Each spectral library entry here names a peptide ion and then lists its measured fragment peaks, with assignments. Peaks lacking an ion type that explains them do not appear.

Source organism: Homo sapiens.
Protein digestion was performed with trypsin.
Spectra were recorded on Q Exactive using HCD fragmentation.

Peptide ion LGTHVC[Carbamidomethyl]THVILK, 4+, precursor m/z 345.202
peak 110.073 / 100 imm(H)
peak 129.104 / 65 y1-H2O
peak 130.087 / 32 y1-NH3
peak 143.120 / 28 a2
peak 147.115 / 57 y1
peak 171.115 / 13 b2
peak 260.200 / 17 y2
peak 296.140 / 10 int GTH
peak 338.184 / 17 int THV
peak 369.549 / 23 y9³⁺
peak 373.284 / 11 y3
peak 409.224 / 37 b4
peak 422.238 / 22 y11³⁺
peak 453.725 / 8 b8²⁺
peak 476.278 / 10 y8-H2O²⁺
peak 485.289 / 10 y8²⁺
peak 503.258 / 9 b9²⁺
peak 553.820 / 9 y9²⁺
Match confidence: 0.99

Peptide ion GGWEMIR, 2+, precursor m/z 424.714
peak 84.045 / 7 imm(E-H2O)
peak 86.097 / 67 imm(L/I)
peak 87.056 / 17 a2
peak 102.056 / 7 imm(E)
peak 115.051 / 12 b2
peak 159.094 / 100 imm(W)
peak 175.121 / 24 y1
peak 244.110 / 11 int GW
peak 271.178 / 5 y2-NH3
peak 288.205 / 11 y2
peak 301.134 / 7 b3
peak 359.177 / 21 y5-NH3²⁺
peak 367.687 / 3 y5²⁺
peak 419.247 / 35 y3
peak 530.275 / 11 y4-H2O
peak 548.292 / 75 y4
peak 734.365 / 10 y5
Match confidence: 0.95

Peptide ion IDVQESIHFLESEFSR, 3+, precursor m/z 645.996
peak 175.122 / 31 y1
peak 201.127 / 59 a2
peak 211.107 / 12 b2-H2O
peak 228.137 / 29 int VQ
peak 229.120 / 96 b2
peak 409.217 / 19 y3
peak 576.289 / 41 y9²⁺
peak 625.308 / 29 y5
peak 676.354 / 20 y11²⁺
peak 731.872 / 20 y12-H2O²⁺
peak 732.355 / 19 y12-NH3²⁺
peak 740.865 / 39 y12²⁺
peak 754.345 / 47 y6
peak 795.898 / 26 y13-H2O²⁺
peak 796.382 / 100 y13-NH3²⁺
peak 804.883 / 16 y13²⁺
peak 854.423 / 58 y14²⁺
peak 867.434 / 69 y7
peak 1014.496 / 100 y8
peak 1151.567 / 77 y9
peak 1351.689 / 22 y11
Match confidence: 0.99